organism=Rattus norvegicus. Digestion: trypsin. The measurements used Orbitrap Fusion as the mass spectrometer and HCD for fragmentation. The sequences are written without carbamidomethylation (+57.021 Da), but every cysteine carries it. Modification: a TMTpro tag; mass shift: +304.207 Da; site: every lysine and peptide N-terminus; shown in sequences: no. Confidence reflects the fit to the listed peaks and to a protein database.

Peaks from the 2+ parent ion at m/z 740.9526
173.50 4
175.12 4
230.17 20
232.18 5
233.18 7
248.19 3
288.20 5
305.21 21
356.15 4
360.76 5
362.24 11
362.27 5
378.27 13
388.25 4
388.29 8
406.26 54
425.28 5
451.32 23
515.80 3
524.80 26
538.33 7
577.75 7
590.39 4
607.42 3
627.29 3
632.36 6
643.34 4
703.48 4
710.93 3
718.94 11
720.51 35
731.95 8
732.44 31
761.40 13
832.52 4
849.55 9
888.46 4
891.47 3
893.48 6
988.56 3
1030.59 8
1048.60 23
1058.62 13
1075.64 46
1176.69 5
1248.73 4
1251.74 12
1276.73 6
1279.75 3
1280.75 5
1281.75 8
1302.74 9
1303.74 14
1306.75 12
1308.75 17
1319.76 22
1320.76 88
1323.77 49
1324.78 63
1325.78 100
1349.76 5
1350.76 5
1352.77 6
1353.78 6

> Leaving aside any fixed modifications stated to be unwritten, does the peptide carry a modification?
No modifications to list.

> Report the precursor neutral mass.
First m/z − 1.00728, then × 2: 1479.891 Da.

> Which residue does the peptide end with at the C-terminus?
Residue: lysine (K).

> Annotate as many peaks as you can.
451.32	y(1) +K
607.42	y(2) +R
720.51	y(3) +I
849.55	y(4) +E
425.28	y(4)++
1075.64	y(6) +PE
538.33	y(6)++
406.26	b(1) +T
632.36	b(3) +PE
761.40	b(4) +E
1030.59	b(6) +IR
515.80	b(6)++
590.39	y(2)-NH3
703.48	y(3)-NH3
832.52	y(4)-NH3
1058.62	y(6)-NH3
378.27	a(1)
731.95	precursor-H2O++
732.44	precursor-NH3++
356.15	int PEE
305.21	intact tag

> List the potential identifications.
TPEEIRK, probability 85% / TPEELRK, probability 10%